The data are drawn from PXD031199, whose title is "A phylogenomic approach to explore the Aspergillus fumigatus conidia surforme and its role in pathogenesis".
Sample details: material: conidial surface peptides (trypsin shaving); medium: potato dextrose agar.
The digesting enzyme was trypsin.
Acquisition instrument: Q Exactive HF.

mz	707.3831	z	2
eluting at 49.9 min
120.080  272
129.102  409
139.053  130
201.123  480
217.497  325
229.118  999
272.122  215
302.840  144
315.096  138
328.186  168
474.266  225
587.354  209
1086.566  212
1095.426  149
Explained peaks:
201.123  a2
229.118  b2
328.186  b3
474.266  y4
587.354  y5
Top hit: VEVLEQELVRAE
P(correct): 90%
Runners-up: -
Calculated mass: 1412.7511 Da
Explained intensity: 51%
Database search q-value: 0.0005
Measured neutral mass: 1412.752 Da